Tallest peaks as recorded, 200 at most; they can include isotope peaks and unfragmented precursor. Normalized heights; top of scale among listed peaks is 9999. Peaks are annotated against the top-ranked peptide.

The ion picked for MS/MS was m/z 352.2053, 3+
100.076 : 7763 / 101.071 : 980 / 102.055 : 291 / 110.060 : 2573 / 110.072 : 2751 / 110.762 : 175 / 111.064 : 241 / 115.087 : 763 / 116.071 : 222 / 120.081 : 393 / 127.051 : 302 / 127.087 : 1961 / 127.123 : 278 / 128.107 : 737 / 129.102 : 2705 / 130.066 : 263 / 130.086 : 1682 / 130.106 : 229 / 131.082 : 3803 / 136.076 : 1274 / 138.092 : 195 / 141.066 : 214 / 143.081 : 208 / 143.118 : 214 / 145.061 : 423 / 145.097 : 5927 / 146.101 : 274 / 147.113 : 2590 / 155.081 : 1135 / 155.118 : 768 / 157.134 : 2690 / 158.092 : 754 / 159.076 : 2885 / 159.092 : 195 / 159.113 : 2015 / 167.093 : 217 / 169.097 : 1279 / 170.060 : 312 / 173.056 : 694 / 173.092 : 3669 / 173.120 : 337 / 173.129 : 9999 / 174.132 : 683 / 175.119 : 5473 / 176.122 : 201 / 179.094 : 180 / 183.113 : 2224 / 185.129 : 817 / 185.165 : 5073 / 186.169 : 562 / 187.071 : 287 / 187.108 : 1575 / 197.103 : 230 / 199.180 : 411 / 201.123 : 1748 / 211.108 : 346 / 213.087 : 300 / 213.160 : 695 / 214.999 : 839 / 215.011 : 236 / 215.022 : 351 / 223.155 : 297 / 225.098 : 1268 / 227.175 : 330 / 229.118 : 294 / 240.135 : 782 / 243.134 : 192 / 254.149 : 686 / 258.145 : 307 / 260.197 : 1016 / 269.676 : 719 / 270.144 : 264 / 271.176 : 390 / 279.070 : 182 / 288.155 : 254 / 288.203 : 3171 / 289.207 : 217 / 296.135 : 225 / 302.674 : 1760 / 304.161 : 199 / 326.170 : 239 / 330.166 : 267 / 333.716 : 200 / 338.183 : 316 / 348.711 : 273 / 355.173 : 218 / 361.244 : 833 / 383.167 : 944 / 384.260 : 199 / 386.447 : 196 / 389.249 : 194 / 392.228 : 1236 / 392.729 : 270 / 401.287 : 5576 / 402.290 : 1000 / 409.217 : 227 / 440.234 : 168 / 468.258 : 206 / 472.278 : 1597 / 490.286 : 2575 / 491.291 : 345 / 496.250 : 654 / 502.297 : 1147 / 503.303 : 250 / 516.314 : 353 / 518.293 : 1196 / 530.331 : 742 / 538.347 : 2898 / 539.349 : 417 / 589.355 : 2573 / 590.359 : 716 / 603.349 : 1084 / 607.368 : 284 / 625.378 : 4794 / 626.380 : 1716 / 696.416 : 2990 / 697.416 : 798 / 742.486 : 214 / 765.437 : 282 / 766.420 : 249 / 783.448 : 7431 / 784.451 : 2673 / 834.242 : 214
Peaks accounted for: y1 = 175.119, y2 = 288.203, y3 = 401.287, y4 = 538.347, y4++ = 269.676, y5 = 625.378, y6 = 696.416, y6++ = 348.711, y7 = 783.448, y7++ = 392.228, b2 = 173.092, y1-NH3 = 158.092, y2-NH3 = 271.176, y3-NH3 = 384.260, y5-H2O = 607.368, y7-H2O = 765.437, y7-NH3 = 766.420, b2-H2O = 155.081, b3-H2O = 254.149, a2 = 145.097, int(VSA-H2O) = 240.135, int(VSA) = 258.145, int(TVS-H2O) = 270.144, int(TVS) = 288.155, int(ASH) = 296.135, int(SHI) = 338.183, int(SASH) = 383.167, int(ASHI) = 409.217, imm. H = 110.072, a2 M+1 = 146.101, y1 M+1 = 176.122, y2 M+1 = 289.207, y7++ M+1 = 392.729, y3 M+1 = 402.290, y4 M+1 = 539.349, y5 M+1 = 626.380, y6 M+1 = 697.416, y7 M+1 = 784.451
Interpretation: ATVSASHIIR (confidence 0.99)
Modifications: none; Precursor error: +0.9 ppm; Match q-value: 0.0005; Measured neutral mass: 1053.594 Da

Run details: The digesting enzyme was trypsin. Which instrument and fragmentation? Q Exactive HF and HCD.